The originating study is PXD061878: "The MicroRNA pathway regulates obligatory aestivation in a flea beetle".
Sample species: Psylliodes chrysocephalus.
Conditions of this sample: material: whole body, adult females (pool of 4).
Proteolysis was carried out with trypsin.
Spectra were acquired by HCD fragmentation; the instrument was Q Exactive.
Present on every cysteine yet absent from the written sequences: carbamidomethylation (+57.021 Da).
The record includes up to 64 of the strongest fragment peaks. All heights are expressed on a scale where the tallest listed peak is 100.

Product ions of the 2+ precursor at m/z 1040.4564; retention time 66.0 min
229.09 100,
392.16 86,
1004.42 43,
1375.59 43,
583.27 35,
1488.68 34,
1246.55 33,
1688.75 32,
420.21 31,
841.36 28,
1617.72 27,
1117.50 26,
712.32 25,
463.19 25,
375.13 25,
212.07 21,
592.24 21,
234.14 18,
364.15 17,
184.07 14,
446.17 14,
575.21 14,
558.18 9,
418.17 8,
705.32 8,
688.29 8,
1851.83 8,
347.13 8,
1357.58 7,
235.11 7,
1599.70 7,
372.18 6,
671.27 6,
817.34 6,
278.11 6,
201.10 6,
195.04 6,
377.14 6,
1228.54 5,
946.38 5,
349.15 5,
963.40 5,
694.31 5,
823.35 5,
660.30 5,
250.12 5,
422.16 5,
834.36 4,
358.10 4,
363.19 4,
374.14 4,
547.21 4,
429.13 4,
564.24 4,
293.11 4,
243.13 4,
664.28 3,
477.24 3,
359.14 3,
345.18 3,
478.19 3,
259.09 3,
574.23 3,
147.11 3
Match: NNYAELEELYEEYGESK (99%)
Mods: none
Monoisotopic mass: 2078.8957 Da
Error: +1.2 ppm
Intensity explained: 89%
Bonds covered: 15 of 16
Organism: Psylliodes chrysocephalus
Precursor neutral mass: 2078.898 Da
Peak assignments:
229.09 100 <b2>,
392.16 86 <b3>,
1004.42 43 <y8>,
1375.59 43 <y11>,
583.27 35 <y5>,
1488.68 34 <y12>,
1246.55 33 <y10>,
1688.75 32 <y14>,
420.21 31 <y4>,
841.36 28 <y7>,
1617.72 27 <y13>,
1117.50 26 <y9>,
712.32 25 <y6>,
463.19 25 <b4>,
375.13 25 <b3-NH3>,
212.07 21 <b2-NH3>,
592.24 21 <b5>,
234.14 18 <y2>,
364.15 17 <n/a>,
184.07 14 <n/a>,
446.17 14 <b4-NH3>,
575.21 14 <b5-NH3>,
558.18 9 <n/a>,
418.17 8 <n/a>,
705.32 8 <b6>,
688.29 8 <y11²⁺>,
1851.83 8 <y15>,
347.13 8 <n/a>,
1357.58 7 <y11-H2O>,
235.11 7 <YA internal>,
1599.70 7 <y13-H2O>,
372.18 6 <ELE internal>,
671.27 6 <n/a>,
817.34 6 <b7-NH3>,
278.11 6 <NY internal>,
201.10 6 <n/a>,
195.04 6 <n/a>,
377.14 6 <n/a>,
1228.54 5 <y10-H2O>,
946.38 5 <b8-NH3>,
349.15 5 <NYA internal>,
963.40 5 <b8>,
694.31 5 <y6-H2O>,
823.35 5 <y7-H2O>,
660.30 5 <n/a>,
250.12 5 <NY-CO internal>,
422.16 5 <YEE internal>,
834.36 4 <b7>,
358.10 4 <n/a>,
363.19 4 <y3>,
374.14 4 <b3-H2O>,
547.21 4 <n/a>,
429.13 4 <n/a>,
564.24 4 <a5>,
293.11 4 <YE internal>,
243.13 4 <EL internal>,
664.28 3 <n/a>,
477.24 3 <YAEL internal>,
359.14 3 <n/a>,
345.18 3 <y3-H2O>,
478.19 3 <n/a>,
259.09 3 <EE internal>,
574.23 3 <b5-H2O>,
147.11 3 <y1>